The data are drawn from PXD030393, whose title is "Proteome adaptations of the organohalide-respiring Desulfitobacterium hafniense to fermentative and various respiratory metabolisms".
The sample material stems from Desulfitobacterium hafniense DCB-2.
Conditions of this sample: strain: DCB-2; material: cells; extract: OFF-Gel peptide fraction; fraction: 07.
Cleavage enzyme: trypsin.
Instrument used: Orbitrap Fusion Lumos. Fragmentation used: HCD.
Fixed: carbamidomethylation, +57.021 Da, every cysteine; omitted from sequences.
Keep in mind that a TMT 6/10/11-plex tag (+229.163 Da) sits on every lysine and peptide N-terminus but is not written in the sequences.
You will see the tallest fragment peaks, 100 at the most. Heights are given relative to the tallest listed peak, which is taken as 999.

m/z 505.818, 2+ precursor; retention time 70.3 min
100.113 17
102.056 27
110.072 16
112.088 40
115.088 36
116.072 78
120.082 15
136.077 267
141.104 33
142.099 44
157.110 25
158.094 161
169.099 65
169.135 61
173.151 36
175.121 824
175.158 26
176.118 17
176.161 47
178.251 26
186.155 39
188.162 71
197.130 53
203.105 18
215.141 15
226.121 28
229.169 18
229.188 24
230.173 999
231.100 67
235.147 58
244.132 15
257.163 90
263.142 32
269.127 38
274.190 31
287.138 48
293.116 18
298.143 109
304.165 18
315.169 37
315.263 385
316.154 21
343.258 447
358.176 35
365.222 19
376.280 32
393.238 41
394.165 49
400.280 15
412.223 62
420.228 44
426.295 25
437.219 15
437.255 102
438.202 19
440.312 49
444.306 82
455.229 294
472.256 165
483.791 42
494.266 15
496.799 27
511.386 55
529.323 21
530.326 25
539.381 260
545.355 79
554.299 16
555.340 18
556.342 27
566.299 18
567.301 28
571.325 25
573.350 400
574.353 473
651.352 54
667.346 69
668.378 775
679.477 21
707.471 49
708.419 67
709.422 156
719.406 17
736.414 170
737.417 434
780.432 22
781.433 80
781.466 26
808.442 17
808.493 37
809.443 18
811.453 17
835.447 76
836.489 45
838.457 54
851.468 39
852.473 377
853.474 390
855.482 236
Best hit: IPVPAER
Certainty: fairly high
Molecular formula: C43[13C]4H80N11[15N]O12 | Intensity explained: 47% | Bonds covered: 5 of 6 | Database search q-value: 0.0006 | Protein: UvrABC system protein A (uvrA, B8FYX7) | Location: 598-604 | Taxon: Desulfitobacterium hafniense | Precursor neutral mass: 1009.621 Da | Order not shown by the fragments: P4-A5
Explained peaks: y1 175.121 | y2 304.165 | y4 472.256 | y5 571.325 | y6 668.378 | b1 343.258 | b2 440.312 | b3 539.381 | b5 707.471 | y1-H2O 157.110 | y1-NH3 158.094 | y2-NH3 287.138 | y3-NH3 358.176 | y4-NH3 455.229 | y5-NH3 554.299 | y6-NH3 651.352 | a1 315.263 | a3 511.386 | a5 679.477 | int. PAE 298.143 | int. PVPA 365.222 | int. PVPAE 494.266 | imm E 102.056 | imm R-NH3 112.088 | whole tag 230.173